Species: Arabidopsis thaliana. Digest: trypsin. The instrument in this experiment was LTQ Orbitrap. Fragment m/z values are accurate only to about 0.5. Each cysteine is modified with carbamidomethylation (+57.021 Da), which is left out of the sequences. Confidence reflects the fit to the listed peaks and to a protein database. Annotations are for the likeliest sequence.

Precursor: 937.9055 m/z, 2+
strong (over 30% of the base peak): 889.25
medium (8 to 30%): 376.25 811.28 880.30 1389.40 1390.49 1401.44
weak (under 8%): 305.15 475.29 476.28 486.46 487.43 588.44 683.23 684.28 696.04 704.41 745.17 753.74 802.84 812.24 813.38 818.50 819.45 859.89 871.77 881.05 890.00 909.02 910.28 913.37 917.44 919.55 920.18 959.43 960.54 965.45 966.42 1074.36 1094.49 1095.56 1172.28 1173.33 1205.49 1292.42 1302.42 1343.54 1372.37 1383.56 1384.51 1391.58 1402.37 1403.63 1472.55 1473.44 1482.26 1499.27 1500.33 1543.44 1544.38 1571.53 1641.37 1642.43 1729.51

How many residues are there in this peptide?
Length: 17 residues.

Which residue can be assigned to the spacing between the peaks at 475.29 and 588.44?
The difference is 113.15, which corresponds to leucine or isoleucine (L/I), residue mass 113.08.

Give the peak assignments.
889.25 prec-H3PO4++, 1390.49 y13-H3PO4, 1389.40 y12, 376.25 y4, 811.28 y15-H3PO4++, 1401.44 b13-H3PO4, 965.45 y9, 1402.37 b13-H3PO4 M+1, 818.50 y8, 1391.58 y13-H3PO4 M+1, 1094.49 y10, 959.43 b9-H3PO4, 475.29 y5, 859.89 y15++, 1095.56 y10 M+1, 1472.55 b14-H3PO4, 1473.44 b14-H3PO4 M+1, 819.45 y8 M+1, 966.42 y9 M+1, 305.15 y3, 910.28 b8, 1172.28 b10, 1074.36 b10-H3PO4, 1173.33 b10 M+1, 683.23 b7-H3PO4, 1383.56 b12-NH3, 1302.42 b12-H3PO4, 588.44 y6, 960.54 b9-H3PO4 M+1

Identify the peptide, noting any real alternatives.
GVDDVS[Phospho]QEFDDLVAASK
Assignment confidence: 99%
Competing matches: -

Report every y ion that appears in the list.
y3, y4, y5, y6, y8, y9, y10, y12 and y15.

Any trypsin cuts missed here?
None were missed.